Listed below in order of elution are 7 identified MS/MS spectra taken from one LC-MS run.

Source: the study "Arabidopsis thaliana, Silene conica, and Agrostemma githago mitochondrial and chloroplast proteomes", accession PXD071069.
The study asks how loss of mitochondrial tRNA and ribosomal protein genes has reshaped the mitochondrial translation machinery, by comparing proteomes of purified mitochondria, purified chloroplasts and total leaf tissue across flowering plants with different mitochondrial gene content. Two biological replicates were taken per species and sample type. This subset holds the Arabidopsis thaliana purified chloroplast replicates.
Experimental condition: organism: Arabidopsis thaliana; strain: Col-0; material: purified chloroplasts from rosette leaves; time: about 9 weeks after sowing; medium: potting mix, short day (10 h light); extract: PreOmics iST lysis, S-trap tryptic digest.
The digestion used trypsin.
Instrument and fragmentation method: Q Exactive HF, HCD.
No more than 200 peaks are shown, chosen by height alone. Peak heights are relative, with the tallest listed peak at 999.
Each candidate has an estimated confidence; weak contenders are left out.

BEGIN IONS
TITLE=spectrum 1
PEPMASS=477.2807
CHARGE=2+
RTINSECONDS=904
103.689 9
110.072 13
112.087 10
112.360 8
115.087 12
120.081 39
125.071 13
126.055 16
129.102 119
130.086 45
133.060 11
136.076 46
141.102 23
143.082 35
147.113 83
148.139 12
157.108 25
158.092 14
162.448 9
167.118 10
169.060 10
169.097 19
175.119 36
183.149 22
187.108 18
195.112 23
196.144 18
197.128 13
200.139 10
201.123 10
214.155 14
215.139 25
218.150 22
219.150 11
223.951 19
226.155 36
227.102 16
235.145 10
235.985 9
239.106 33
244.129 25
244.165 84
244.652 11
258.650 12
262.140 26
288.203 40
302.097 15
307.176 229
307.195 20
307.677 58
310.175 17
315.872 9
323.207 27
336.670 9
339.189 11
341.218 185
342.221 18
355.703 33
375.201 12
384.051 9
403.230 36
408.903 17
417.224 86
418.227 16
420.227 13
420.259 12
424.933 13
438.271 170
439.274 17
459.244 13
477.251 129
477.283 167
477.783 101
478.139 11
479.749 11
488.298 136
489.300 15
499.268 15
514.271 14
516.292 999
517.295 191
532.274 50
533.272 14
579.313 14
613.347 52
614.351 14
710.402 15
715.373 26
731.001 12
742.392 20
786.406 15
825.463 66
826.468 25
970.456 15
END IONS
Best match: RPYVPPPK (confidence 99%)
Calculated mass: 952.5494 Da
Backbone bonds with an ion: 5 of 7
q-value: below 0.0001
Peak assignments:
112.09 immonium R-NH3
129.10 y1-H2O
130.09 y1-NH3
136.08 immonium Y
147.11 y1
167.12 internal PP-CO
195.11 internal PP
197.13 internal VP
226.16 y2-H2O
244.17 y2
258.65 b4²⁺
307.18 b5²⁺
307.68 b5²⁺ M+1
323.21 y3-H2O
341.22 y3
342.22 y3 M+1
355.70 b6²⁺
417.22 b3
418.23 b3 M+1
420.26 y4-H2O
438.27 y4
439.27 y4 M+1
477.28 precursor²⁺
477.78 precursor²⁺ M+1
488.30 a4
489.30 a4 M+1
499.27 b4-NH3
516.29 b4
517.30 b4 M+1
613.35 b5
614.35 b5 M+1
710.40 b6

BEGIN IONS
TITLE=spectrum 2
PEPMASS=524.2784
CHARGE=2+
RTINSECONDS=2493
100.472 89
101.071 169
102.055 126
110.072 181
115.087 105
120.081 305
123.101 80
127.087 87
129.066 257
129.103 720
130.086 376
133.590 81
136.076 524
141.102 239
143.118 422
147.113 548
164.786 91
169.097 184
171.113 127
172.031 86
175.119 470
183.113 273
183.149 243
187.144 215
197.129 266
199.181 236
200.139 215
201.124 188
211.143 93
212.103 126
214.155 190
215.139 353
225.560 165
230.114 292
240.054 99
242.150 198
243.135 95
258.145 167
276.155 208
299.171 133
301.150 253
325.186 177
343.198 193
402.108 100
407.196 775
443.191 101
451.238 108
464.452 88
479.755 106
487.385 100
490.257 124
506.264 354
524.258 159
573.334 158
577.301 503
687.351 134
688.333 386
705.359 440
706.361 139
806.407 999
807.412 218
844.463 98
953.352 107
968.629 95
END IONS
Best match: AGLTQAVMEK (confidence 99%)
Calculated mass: 1046.5430 Da
Backbone bonds with an ion: 8 of 9
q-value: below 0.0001
Peak assignments:
101.07 a2
102.06 immonium E
129.07 b2
129.10 y1-H2O
130.09 y1-NH3
143.12 internal GL-CO
147.11 y1
171.11 internal GL
187.14 internal LT-CO
197.13 internal LT-H2O
212.10 internal TQ-H2O
214.16 a3
215.14 internal LT
230.11 internal TQ
242.15 b3
258.15 y2-H2O
276.16 y2
299.17 internal QAV
301.15 internal TQA
325.19 b4-H2O
343.20 b4
407.20 y3
479.76 y9-H2O²⁺
506.26 y4
577.30 y5
687.35 y6-H2O
688.33 y6-NH3
705.36 y6
706.36 y6 M+1
806.41 y7
807.41 y7 M+1

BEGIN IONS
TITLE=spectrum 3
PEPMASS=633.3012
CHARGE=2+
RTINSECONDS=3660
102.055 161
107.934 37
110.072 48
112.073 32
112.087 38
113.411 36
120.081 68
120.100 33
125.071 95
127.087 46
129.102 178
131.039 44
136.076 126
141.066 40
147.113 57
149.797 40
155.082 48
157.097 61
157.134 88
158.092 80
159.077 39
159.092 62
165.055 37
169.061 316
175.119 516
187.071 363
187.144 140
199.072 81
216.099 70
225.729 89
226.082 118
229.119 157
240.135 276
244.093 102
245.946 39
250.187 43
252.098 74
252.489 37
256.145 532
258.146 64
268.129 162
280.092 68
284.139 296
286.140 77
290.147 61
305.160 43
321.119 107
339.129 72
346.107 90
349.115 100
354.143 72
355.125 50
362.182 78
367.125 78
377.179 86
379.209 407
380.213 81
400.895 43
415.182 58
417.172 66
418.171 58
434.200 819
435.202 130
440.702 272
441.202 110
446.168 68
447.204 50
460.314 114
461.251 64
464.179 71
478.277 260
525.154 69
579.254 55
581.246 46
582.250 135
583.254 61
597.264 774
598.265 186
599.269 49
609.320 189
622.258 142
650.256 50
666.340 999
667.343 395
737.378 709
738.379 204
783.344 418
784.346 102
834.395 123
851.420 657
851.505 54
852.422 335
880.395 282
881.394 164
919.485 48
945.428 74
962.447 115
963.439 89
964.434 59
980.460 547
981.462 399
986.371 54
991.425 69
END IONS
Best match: EGVENAGMVGFR (confidence 99%)
Calculated mass: 1264.5870 Da
Backbone bonds with an ion: 9 of 11
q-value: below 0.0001
Peak assignments:
102.06 a1
112.09 immonium R-NH3
120.08 immonium F
129.10 internal GV-CO
157.10 internal GV
158.09 y1-NH3
159.08 a2
169.06 b2-H2O
175.12 y1
187.07 b2
216.10 internal EN-CO
226.08 internal EN-H2O
229.12 internal VE
244.09 internal EN
258.15 a3
268.13 b3-H2O
286.14 b3
305.16 y2-NH3
362.18 y3-NH3
379.21 y3
380.21 y3 M+1
415.18 b4
461.25 y4-NH3
478.28 y4
582.25 b6-H2O
583.25 b6-H2O M+1
609.32 y5
666.34 y6
667.34 y6 M+1
737.38 y7
738.38 y7 M+1
834.40 y8-NH3
851.42 y8
852.42 y8 M+1
962.45 y9-H2O
963.44 y9-NH3
964.43 y9-NH3 M+1
980.46 y9
981.46 y9 M+1

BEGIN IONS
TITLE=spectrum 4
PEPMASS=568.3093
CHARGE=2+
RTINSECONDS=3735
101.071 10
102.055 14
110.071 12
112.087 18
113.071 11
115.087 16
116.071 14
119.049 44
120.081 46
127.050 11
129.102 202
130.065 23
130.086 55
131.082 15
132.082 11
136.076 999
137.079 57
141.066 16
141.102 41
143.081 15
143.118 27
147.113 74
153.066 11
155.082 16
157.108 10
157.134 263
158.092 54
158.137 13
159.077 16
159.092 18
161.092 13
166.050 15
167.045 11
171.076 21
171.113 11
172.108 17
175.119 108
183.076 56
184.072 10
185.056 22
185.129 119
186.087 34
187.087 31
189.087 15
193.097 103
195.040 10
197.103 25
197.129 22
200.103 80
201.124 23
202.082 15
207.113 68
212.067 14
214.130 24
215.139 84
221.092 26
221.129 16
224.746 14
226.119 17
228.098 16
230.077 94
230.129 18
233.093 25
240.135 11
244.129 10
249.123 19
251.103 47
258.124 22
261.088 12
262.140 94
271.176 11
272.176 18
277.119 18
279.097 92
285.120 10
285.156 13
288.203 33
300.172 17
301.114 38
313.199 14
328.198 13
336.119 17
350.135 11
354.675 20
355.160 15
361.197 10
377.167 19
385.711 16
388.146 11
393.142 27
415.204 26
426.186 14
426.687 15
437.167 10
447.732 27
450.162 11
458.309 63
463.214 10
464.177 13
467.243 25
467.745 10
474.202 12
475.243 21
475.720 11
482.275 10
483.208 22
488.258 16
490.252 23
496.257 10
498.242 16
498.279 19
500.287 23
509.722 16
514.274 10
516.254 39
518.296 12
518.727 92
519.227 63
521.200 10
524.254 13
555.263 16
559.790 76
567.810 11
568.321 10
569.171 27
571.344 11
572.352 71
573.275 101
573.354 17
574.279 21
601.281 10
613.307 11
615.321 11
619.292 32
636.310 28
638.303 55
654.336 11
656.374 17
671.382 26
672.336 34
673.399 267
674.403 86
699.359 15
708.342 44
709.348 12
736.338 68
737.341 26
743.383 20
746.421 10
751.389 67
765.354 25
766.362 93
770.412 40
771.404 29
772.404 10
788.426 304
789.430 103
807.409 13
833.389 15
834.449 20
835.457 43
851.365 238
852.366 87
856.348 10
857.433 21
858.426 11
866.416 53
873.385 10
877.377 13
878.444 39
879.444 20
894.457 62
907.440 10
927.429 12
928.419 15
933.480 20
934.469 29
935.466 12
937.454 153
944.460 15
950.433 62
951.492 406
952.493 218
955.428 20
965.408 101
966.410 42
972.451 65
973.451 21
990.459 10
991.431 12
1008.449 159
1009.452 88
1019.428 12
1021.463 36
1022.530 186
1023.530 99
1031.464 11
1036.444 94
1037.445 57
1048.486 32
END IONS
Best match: LAYDTNGIIR (confidence 99%)
Calculated mass: 1134.6033 Da
Backbone bonds with an ion: 8 of 9
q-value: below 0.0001
Peak assignments:
112.09 immonium R-NH3
136.08 immonium Y
137.08 immonium Y M+1
143.12 internal GI-CO
157.11 y1-H2O
157.13 a2
158.09 y1-NH3
158.14 a2 M+1
171.11 internal GI
175.12 y1
185.13 b2
251.10 internal YD-CO
271.18 y2-NH3
279.10 internal YD
285.16 internal NGI
288.20 y2
328.20 y6-H2O²⁺
350.14 internal AYD
385.71 y7-H2O²⁺
388.15 internal DTNG
458.31 y4
463.21 b4
467.24 y8-H2O²⁺
467.75 y8-H2O²⁺ M+1
572.35 y5
573.35 y5 M+1
656.37 y6-NH3
673.40 y6
674.40 y6 M+1
770.41 y7-H2O
771.40 y7-NH3
772.40 y7-NH3 M+1
788.43 y7
789.43 y7 M+1
933.48 y8-H2O
934.47 y8-NH3
935.47 y8-NH3 M+1
951.49 y8
952.49 y8 M+1
1022.53 y9
1023.53 y9 M+1
Likely also present: AQADLYNWR/2 at m/z 568.78, with b2 200.10, y2 361.20, y3 475.24, y4 638.30, y5 751.39, y6 866.42, y7 937.45

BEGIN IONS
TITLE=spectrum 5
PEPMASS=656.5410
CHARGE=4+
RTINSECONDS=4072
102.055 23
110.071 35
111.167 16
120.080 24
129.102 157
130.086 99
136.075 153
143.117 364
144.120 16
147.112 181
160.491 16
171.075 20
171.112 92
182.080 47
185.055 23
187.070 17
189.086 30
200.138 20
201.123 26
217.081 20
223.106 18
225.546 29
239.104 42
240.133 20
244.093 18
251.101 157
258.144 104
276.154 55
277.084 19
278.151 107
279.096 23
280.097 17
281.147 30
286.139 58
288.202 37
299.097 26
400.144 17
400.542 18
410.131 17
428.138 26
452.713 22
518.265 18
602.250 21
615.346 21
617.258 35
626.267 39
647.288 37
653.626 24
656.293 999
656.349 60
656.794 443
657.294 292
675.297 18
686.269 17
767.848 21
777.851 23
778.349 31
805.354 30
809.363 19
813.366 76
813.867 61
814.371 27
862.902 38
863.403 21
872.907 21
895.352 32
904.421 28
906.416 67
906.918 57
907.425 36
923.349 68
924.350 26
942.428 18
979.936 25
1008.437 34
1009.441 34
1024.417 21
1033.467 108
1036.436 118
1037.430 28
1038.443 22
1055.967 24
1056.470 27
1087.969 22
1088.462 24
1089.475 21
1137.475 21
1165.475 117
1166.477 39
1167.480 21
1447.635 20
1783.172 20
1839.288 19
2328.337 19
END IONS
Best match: GLDYSEM(ox)SVAYRPSHADATYDMK (confidence 90%)
Calculated mass: 2622.1367 Da
Backbone bonds with an ion: 10 of 22
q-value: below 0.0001
Peak assignments:
102.06 immonium E
110.07 immonium H
129.10 y1-H2O
130.09 y1-NH3
136.08 immonium Y
143.12 a2
144.12 a2 M+1
147.11 y1
171.11 b2
187.07 internal AD
189.09 internal SE-CO
217.08 internal SE
223.11 internal YS-CO
251.10 internal YS
258.14 a3
277.08 internal EM(ox)
278.15 y2
279.10 internal DY
286.14 b3
653.63 y17³⁺
777.85 y13²⁺
778.35 y13²⁺ M+1
813.37 y14²⁺
813.87 y14²⁺ M+1
814.37 y14²⁺ M+2
862.90 y15²⁺
863.40 y15²⁺ M+1
906.42 y16²⁺
906.92 y16²⁺ M+1
907.43 y16²⁺ M+2
979.94 y17²⁺
1055.97 y19-CH4SO²⁺
1056.47 y19-CH4SO²⁺ M+1
1087.97 y19²⁺
1088.46 y19²⁺ M+1

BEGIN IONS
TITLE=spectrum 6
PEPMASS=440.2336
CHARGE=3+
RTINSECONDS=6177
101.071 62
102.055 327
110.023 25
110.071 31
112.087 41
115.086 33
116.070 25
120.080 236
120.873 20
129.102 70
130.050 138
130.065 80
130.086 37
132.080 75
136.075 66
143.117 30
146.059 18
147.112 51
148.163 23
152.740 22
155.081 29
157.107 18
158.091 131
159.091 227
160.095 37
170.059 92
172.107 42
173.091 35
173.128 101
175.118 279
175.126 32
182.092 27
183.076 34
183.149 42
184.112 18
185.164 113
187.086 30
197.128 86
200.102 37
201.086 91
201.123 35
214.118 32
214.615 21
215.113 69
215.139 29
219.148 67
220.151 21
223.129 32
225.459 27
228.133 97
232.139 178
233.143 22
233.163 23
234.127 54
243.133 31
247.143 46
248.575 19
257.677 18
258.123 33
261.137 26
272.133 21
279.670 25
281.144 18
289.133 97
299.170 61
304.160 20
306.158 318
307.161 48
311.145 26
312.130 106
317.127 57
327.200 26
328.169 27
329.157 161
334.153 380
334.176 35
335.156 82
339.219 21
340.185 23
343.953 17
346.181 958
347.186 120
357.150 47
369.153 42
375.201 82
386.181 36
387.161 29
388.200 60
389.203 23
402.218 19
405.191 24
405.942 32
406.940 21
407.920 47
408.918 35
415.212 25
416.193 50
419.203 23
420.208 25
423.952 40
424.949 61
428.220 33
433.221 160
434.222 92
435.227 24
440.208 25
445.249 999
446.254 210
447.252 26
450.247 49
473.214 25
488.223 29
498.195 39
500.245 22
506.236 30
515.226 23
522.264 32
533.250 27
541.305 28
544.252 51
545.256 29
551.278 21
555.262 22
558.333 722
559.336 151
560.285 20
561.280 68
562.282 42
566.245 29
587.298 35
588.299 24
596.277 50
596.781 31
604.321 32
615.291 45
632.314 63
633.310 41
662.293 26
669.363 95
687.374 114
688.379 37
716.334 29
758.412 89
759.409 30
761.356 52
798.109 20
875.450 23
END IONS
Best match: WFVQAELVNGR (confidence 99%)
Calculated mass: 1317.6830 Da
Backbone bonds with an ion: 9 of 10
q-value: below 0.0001
Peak assignments:
101.07 immonium Q
102.06 immonium E
112.09 immonium R-NH3
120.08 immonium F
157.11 y1-H2O
158.09 y1-NH3
159.09 immonium W
160.10 immonium W M+1
172.11 internal QA-CO
173.09 internal AE-CO
175.12 y1
183.08 internal AE-H2O
200.10 internal QA
201.09 internal AE
214.12 internal VN
214.62 y4-NH3²⁺
215.11 y2-NH3
215.14 internal EL-CO
219.15 internal FV-CO
220.15 internal FV-CO M+1
223.13 y4²⁺
228.13 internal VQ
232.14 y2
233.14 y2 M+1
243.13 internal EL
247.14 internal FV
279.67 y5²⁺
299.17 internal VQA
306.16 a2
307.16 a2 M+1
327.20 internal LVN
328.17 y3-H2O
329.16 y3-NH3
334.15 b2
335.16 b2 M+1
346.18 y3
347.19 y3 M+1
375.20 internal FVQ
415.21 b3-H2O
428.22 y4-NH3
433.22 b3
434.22 b3 M+1
435.23 b3 M+2
445.25 y4
446.25 y4 M+1
541.31 y5-NH3
544.25 b4-NH3
545.26 b4-NH3 M+1
558.33 y5
559.34 y5 M+1
561.28 b4
562.28 b4 M+1
604.32 a5
615.29 b5-NH3
632.31 b5
669.36 y6-H2O
687.37 y6
688.38 y6 M+1
758.41 y7
759.41 y7 M+1
761.36 b6

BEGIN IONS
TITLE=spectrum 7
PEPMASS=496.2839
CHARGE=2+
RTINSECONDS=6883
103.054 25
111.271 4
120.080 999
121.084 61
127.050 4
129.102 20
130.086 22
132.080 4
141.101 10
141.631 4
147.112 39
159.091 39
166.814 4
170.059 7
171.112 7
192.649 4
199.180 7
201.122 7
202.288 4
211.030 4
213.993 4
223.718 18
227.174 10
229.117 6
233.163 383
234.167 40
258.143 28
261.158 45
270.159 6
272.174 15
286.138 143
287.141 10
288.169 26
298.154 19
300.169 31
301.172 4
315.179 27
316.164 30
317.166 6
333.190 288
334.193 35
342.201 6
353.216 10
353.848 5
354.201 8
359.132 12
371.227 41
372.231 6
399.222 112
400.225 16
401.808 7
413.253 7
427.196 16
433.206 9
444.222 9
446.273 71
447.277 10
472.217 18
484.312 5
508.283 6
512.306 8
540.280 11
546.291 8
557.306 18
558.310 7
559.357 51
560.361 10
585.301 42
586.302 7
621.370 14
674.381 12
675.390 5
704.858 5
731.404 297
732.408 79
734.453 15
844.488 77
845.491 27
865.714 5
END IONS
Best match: FLGDIIWK (confidence 99%)
Calculated mass: 990.5539 Da
Backbone bonds with an ion: 7 of 7
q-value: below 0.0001
Peak assignments:
120.08 immonium F
121.08 immonium F M+1
129.10 y1-H2O
130.09 y1-NH3
147.11 y1
159.09 immonium W
171.11 internal LG
199.18 internal II-CO
201.12 internal DI-CO
227.17 internal II
229.12 internal DI
233.16 a2
234.17 a2 M+1
261.16 b2
286.14 internal LGD
287.14 internal LGD M+1
300.17 b3-H2O
301.17 b3-H2O M+1
315.18 y2-H2O
316.16 y2-NH3
317.17 y2-NH3 M+1
333.19 y2
334.19 y2 M+1
342.20 internal DII
399.22 internal LGDI
400.23 internal LGDI M+1
413.25 internal IIW
433.21 b4
446.27 y3
447.28 y3 M+1
546.29 b5
559.36 y4
560.36 y4 M+1
674.38 y5
675.39 y5 M+1
731.40 y6
732.41 y6 M+1
844.49 y7
845.49 y7 M+1